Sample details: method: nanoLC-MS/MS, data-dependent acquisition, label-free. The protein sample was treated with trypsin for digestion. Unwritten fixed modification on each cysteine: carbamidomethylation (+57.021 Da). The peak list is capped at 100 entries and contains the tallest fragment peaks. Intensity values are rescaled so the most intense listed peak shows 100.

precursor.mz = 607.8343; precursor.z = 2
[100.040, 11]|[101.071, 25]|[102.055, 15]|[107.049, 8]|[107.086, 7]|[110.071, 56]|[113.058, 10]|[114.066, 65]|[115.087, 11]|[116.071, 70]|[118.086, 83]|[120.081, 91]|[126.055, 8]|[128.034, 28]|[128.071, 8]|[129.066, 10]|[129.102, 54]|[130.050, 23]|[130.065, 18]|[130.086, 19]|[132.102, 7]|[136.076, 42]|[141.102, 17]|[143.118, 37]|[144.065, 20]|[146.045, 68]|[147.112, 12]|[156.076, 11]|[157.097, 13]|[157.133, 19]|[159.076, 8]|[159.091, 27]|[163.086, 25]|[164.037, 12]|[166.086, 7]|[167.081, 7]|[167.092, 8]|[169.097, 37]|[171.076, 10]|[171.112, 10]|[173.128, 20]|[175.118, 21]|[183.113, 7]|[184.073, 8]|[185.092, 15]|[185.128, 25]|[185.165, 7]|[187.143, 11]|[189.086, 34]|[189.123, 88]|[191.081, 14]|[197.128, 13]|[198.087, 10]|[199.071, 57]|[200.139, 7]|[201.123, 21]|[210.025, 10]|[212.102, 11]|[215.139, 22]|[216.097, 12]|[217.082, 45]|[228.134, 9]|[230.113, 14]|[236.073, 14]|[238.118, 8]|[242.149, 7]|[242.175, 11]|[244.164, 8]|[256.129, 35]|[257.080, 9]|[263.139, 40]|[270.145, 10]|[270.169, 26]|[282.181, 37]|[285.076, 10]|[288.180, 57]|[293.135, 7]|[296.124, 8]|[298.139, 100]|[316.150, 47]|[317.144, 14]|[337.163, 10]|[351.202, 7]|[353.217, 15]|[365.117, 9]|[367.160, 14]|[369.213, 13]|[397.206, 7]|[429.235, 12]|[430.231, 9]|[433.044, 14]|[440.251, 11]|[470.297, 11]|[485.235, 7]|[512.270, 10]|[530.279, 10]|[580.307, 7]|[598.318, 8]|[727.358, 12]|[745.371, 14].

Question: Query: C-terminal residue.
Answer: Valine (V)

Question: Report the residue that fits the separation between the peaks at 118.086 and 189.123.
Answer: The two peaks differ by 71.037; this matches alanine (A), residue mass 71.037.

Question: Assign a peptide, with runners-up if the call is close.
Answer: DTVLTQSPALAV
Chance of being right: 99%

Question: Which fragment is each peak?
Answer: 118.086 = y1, 189.123 = y2, 470.297 = y5, 217.082 = b2, 316.150 = b3, 429.235 = b4, 530.279 = b5, 745.371 = b7, 171.112 = y2-H2O, 199.071 = b2-H2O, 298.139 = b3-H2O, 512.270 = b5-H2O, 727.358 = b7-H2O, 189.086 = a2, 238.118 = internal-SPA-H2O, 256.129 = internal-SPA, 282.181 = internal-PAL, 317.144 = internal-TQS, 353.217 = internal-PALA, 369.213 = internal-SPAL, 430.231 = internal-LTQS, 101.071 = Q immonium

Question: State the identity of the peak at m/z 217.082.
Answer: The peak at m/z 217.082 comes from b2, that is, the first 2 residues (DT), charge 1+.

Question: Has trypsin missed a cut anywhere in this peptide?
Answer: Missed cleavages: none.